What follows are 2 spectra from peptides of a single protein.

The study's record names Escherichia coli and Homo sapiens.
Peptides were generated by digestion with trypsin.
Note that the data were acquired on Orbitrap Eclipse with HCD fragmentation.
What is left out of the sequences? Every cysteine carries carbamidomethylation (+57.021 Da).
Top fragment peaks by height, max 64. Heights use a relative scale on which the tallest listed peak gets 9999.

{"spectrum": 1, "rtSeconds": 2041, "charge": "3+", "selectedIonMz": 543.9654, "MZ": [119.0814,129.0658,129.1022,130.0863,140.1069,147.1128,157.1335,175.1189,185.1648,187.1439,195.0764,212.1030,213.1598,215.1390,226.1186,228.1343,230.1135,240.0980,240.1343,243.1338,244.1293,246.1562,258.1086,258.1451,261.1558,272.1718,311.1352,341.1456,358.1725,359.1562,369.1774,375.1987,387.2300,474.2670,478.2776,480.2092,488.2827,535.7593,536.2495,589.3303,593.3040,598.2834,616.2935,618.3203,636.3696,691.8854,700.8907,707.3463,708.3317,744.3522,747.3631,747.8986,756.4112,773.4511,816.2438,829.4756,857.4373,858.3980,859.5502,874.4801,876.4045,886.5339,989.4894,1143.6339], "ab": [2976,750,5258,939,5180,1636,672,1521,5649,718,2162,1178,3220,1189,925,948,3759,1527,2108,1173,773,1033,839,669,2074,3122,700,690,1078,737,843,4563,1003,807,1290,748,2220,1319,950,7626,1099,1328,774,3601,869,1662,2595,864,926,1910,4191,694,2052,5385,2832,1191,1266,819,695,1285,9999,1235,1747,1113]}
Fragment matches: 147.1128 = y1 +K | 261.1558 = y2 +N | 375.1987 = y3 +N | 488.2827 = y4 +L | 589.3303 = y5 +T | 773.4511 = y6 +K(prop) | 387.2300 = y6(2+) | 886.5339 = y7 +I | 1143.6339 = y9 +EQ | 636.3696 = y10(2+) +K | 700.8907 = y11(2+) +E | 230.1135 = b2 +TQ | 359.1562 = b3 +E | 244.1293 = b4(2+) +K | 616.2935 = b5 +E | 744.3522 = b6 +Q | 857.4373 = b7 +I | 129.1022 = y1-H2O | 130.0863 = y1-NH3 | 358.1725 = y3-NH3 | 691.8854 = y11-H2O(2+) | 212.1030 = b2-H2O | 341.1456 = b3-H2O | 598.2834 = b5-H2O
Top candidate: TQEKEQIK(prop)TLNNK (highly likely)

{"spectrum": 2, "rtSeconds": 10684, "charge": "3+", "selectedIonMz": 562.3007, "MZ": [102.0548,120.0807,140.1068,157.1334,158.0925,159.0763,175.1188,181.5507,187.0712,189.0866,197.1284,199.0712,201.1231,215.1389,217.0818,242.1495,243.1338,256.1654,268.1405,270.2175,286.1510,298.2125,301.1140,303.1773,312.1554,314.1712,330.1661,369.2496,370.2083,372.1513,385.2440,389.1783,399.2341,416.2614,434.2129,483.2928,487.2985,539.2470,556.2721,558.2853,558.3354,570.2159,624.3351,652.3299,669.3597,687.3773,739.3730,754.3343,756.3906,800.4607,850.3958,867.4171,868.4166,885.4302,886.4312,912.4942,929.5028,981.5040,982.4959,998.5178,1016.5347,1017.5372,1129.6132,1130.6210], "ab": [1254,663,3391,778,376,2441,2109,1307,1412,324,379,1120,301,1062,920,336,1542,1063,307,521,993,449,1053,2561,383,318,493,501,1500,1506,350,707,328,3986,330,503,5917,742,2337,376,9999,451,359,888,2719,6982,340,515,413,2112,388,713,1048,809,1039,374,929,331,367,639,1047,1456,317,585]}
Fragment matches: 175.1188 = y1 +R | 303.1773 = y2 +Q | 416.2614 = y3 +L | 487.2985 = y4 +A | 558.3354 = y5 +A | 687.3773 = y6 +E | 800.4607 = y7 +L | 929.5028 = y8 +E | 1016.5347 = y9 +S | 1129.6132 = y10 +L | 187.0712 = b2 +DA | 301.1140 = b3 +N | 372.1513 = b4 +A | 556.2721 = b5 +K(prop) | 669.3597 = b6 +L | 756.3906 = b7 +S | 885.4302 = b8 +E | 998.5178 = b9 +L | 158.0925 = y1-NH3 | 286.1510 = y2-NH3 | 399.2341 = y3-NH3 | 539.2470 = b5-NH3 | 652.3299 = b6-NH3 | 867.4171 = b8-H2O | 434.2129 = b8-H2O(2+) | 159.0763 = a2 | 189.0866 = int SE-CO | 199.0712 = int SE-H2O | 201.1231 = int LS | 215.1389 = int EL-CO | 217.0818 = int SE | 242.1495 = int LQ | 243.1338 = int EL | 256.1654 = int AK(prop) | 270.2175 = int K(prop)L-CO | 298.2125 = int K(prop)L | 312.1554 = int LSE-H2O | 314.1712 = int LEA | 330.1661 = int LSE | 369.2496 = int AK(prop)L | 370.2083 = int NAK(prop) | 385.2440 = int K(prop)LS | 483.2928 = int NAK(prop)L | 102.0548 = imm. E
Top candidate: DANAK(prop)LSELEAALQR (highly likely)

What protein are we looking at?
Keratin, type II cytoskeletal 8 (KRT8, P05787, Homo sapiens).

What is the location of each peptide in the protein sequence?
TQEKEQIKTLNNK (89-101), DANAKLSELEAALQR (348-362).

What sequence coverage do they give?
Coverage = 28/483 residues = 6%.